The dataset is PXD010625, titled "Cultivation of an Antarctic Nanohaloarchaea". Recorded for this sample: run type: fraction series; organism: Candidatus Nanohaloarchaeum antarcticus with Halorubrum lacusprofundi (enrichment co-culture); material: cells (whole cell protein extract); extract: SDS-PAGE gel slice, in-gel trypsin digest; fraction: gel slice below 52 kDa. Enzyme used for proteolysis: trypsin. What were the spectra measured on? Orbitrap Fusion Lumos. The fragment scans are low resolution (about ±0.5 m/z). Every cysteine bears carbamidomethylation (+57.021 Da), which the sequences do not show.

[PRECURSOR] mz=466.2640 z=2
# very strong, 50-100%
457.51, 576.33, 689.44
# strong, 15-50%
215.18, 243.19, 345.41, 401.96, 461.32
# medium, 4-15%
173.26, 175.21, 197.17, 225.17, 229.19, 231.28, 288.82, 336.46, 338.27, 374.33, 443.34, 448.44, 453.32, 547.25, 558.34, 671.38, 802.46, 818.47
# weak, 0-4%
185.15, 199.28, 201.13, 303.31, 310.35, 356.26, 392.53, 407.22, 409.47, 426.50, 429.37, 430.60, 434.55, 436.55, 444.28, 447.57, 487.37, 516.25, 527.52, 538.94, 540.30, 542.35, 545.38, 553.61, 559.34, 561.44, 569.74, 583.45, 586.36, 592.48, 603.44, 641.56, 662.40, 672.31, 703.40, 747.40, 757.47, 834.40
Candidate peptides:
* ELLDSAKR (firm, 99%)
Elemental formula: C39H70N12O14 | Share of listed intensity explained: 77% | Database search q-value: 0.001 | Precursor neutral mass: 930.513 Da | Order not fixed by the main ion series: none
Labelled peaks:
- 175.21: y1
- 303.31: y2
- 374.33: y3
- 461.32: y4
- 576.33: y5
- 288.82: y5^2+
- 689.44: y6
- 345.41: y6^2+
- 802.46: y7
- 401.96: y7^2+
- 243.19: b2
- 757.47: b7
- 671.38: y6-18
- 225.17: b2-18
- 338.27: b3-18
- 453.32: b4-18
- 540.30: b5-18
- 215.18: a2
- 457.51: prec-18^2+
- 672.31: y6-18 13C